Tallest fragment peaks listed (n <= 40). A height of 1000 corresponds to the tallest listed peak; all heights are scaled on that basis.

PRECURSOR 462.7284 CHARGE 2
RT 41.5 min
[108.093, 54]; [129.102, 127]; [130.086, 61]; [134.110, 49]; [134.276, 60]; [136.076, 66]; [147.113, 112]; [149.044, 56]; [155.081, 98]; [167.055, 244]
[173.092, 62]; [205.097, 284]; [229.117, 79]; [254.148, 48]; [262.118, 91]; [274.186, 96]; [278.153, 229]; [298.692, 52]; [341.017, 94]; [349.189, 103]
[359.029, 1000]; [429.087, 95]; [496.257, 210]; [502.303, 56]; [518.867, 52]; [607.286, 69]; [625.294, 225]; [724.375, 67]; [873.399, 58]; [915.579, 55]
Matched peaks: 147.11 -> y1 +K, 278.15 -> y2 +M, 349.19 -> y3 +A, 496.26 -> y4 +F, 625.29 -> y5 +E, 724.38 -> y6 +V, 129.10 -> y1-H2O, 130.09 -> y1-NH3, 607.29 -> y5-H2O, 173.09 -> a2
Peptide candidates:
- EAVEFAMK - 99%
PTMs: none | Calculated monoisotopic mass: 923.4423 Da | Mass error: -0.0 ppm | Explained intensity: 32% | Cleavages seen: 6 of 7 | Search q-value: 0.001 | Source protein: Aspartyl/glutamyl-tRNA(Asn/Gln) amidotransferase subunit B (gatB, A0AAP7T9M6) | Residues: 54-61 | Order not shown by the fragments: E1-A2

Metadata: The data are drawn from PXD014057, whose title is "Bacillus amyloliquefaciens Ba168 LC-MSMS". The sample analysed here came from Bacillus amyloliquefaciens. Conditions of this sample: strain: Ba168 (CGMCC 6462); material: culture supernatant proteins; medium: inorganic nitrogen medium (glucose, ammonium sulfate); time: 72 h; extract: ammonium sulfate precipitate, tryptic digest. Digestion was done with trypsin. Spectra from Q Exactive.